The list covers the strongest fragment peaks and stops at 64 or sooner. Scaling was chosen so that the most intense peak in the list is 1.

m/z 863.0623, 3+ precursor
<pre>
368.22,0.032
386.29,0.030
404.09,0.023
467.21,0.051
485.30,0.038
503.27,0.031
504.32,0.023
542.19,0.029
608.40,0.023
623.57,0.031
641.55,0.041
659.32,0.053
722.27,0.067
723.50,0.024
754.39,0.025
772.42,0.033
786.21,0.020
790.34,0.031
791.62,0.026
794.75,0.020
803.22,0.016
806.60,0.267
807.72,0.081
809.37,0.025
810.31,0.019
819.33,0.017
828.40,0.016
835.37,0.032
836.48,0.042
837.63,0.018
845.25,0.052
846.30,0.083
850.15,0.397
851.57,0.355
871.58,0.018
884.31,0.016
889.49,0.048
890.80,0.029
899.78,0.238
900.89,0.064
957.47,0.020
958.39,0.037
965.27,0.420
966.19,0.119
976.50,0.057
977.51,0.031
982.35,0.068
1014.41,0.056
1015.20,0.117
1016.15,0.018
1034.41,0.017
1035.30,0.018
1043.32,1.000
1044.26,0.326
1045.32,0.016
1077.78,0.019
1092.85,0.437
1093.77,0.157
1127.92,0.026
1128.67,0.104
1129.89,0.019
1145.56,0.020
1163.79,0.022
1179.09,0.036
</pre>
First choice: SGSTAVGVMVSPTHMYFINC[Propionamide]GDSR
Chance of being right: 85%
Runners-up: none
Modifications: propionamide on C20
Formula: C109H171N31O36S3
Calculated monoisotopic mass: 2586.1665 Da
Precursor error: -0.6 ppm
Matched intensity: 59%
Bonds covered: 11 of 23
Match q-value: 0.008
Precursor neutral mass: 2586.165 Da
Fragment assignments: {"1043.32": "y18²⁺", "1092.85": "y19²⁺", "965.27": "y16²⁺", "850.15": "y14²⁺", "806.60": "y13²⁺", "899.78": "y15²⁺", "982.35": "y8", "722.27": "y6", "976.50": "b11", "1014.41": "y17²⁺", "659.32": "b8", "889.49": "b10", "485.30": "b6-H2O", "772.42": "b9-H2O", "835.37": "y7", "503.27": "b6", "790.34": "b9", "977.51": "b11 isotope", "1127.92": "y20²⁺", "404.09": "b5"}

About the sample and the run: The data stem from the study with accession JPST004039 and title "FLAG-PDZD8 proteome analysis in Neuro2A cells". Sampled organism(s): Mus musculus. Sample details: strain: Neuro2A; material: cells; extract: anti-FLAG immunoprecipitate. Proteins were digested with trypsin. MS instrument: LTQ Orbitrap. MS2 resolution: low (0.5 m/z tolerance).